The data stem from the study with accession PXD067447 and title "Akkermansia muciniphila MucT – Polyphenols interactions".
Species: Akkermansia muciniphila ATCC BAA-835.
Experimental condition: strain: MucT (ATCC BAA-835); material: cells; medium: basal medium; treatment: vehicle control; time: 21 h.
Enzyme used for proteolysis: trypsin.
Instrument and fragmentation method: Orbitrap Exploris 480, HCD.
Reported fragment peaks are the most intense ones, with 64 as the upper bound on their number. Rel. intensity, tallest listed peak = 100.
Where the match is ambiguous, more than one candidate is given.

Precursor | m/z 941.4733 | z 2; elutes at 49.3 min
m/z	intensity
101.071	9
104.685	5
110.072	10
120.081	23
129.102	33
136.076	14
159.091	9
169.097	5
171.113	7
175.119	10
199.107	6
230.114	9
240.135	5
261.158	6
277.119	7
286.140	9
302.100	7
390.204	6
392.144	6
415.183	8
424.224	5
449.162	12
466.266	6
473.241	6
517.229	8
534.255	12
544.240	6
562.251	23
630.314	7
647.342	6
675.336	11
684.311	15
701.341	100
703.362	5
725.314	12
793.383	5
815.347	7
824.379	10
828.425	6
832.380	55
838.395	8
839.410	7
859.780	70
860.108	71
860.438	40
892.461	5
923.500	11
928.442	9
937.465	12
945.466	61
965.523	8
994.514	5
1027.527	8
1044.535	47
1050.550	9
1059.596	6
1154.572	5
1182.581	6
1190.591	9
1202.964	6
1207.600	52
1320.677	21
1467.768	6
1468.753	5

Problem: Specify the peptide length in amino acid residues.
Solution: 16 residues long.

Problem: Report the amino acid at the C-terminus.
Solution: Asparagine [N].

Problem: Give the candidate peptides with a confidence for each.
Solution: IGDEFLYVLMPMRSPN
Match confidence: 90%

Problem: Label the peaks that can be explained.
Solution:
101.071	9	n/a
104.685	5	n/a
110.072	10	n/a
120.081	23	imm. F
129.102	33	n/a
136.076	14	imm. Y
159.091	9	n/a
169.097	5	n/a
171.113	7	b2
175.119	10	n/a
199.107	6	n/a
230.114	9	y2
240.135	5	n/a
261.158	6	int FL
277.119	7	int EF
286.140	9	b3
302.100	7	int GDE
390.204	6	int EFL
392.144	6	int DEF
415.183	8	b4
424.224	5	int FLY
449.162	12	n/a
466.266	6	n/a
473.241	6	n/a
517.229	8	n/a
534.255	12	a5
544.240	6	b5-H2O
562.251	23	b5
630.314	7	n/a
647.342	6	a6
675.336	11	b6
684.311	15	y6-NH3
701.341	100	y6
703.362	5	n/a
725.314	12	n/a
793.383	5	n/a
815.347	7	y7-NH3
824.379	10	n/a
828.425	6	n/a
832.380	55	y7
838.395	8	b7
839.410	7	n/a
859.780	70	n/a
860.108	71	n/a
860.438	40	n/a
892.461	5	n/a
923.500	11	n/a
928.442	9	y8-NH3
937.465	12	b8
945.466	61	y8
965.523	8	n/a
994.514	5	n/a
1027.527	8	n/a
1044.535	47	y9
1050.550	9	b9
1059.596	6	n/a
1154.572	5	n/a
1182.581	6	n/a
1190.591	9	n/a
1202.964	6	n/a
1207.600	52	y10
1320.677	21	y11
1467.768	6	n/a
1468.753	5	n/a

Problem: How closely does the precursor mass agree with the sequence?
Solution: Computed m/z 941.4655, giving +8.3 ppm error.

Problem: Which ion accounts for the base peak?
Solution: The ion y6 accounts for m/z 701.341: the last 6 residues (PMRSPN), charge 1+.